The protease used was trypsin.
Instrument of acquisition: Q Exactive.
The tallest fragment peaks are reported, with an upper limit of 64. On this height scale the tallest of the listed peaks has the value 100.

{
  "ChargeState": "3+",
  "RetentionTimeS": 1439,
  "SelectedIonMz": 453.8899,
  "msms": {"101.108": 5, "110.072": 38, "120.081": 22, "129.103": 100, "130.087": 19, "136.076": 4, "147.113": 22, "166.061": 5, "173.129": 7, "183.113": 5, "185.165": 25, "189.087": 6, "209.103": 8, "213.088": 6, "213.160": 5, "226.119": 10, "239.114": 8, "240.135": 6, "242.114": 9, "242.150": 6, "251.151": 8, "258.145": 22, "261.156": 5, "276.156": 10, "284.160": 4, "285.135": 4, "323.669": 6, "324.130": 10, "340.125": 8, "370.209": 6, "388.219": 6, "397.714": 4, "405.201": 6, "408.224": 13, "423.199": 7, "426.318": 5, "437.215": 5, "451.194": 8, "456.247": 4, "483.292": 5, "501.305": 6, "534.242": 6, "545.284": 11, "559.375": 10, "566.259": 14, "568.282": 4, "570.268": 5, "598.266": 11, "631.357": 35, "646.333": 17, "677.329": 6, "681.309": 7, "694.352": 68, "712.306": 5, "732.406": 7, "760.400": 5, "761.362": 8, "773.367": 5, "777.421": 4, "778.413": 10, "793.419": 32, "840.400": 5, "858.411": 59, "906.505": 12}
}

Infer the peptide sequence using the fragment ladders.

Precursor m/z 453.8899, charge 3+, neutral mass 1358.648 Da.

y ladder (C-terminus first), start = water + proton (19.018):
y1 147.113: +128.095 = K
y2 276.156: +129.043 = E
y3 405.201: +129.045 = E
y4 534.242: +129.041 = E
y5 681.309: +147.067 = F
Mass difference, last y ion to MH+: 678.35 = an unresolved gap

The b series is read from the N-terminus and starts from a proton (1.007):
b2 209.103: +208.096 = a gap that may be A + H (this step gives no order)
b3 324.130: +115.027 = D
b4 437.215: +113.085 = L/I

The complement of y 681.309 lies 242.14 from b 437.215: a gap that may be E + L/I, or K + N (this step gives no order)

The steps fix {208.096}DL{242.14}FEEEK, where a mass stands for residues that they leave open. L = Leu or Ile.

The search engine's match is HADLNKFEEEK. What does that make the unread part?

Gap 208.096 -> HA (208.096)
Gap 242.14 -> NK (242.138)
Whole peptide: calculated 1358.647 Da, measured 1358.648.

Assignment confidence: 99%
Matched peaks:
129.10,y1-H2O
110.07,immonium H
258.15,y2-H2O
147.11,y1
120.08,immonium F
130.09,y1-NH3
276.16,y2
324.13,b3
209.10,b2
681.31,y5
405.20,y3
534.24,y4
437.22,b4
101.11,immonium K
Probably mixed in: KATSIPDTHFNK (3+), giving y2 261.16, b4 388.22, y3 408.22, b5 501.31, y4 545.28, y5 646.33, y6 761.36, y7 858.41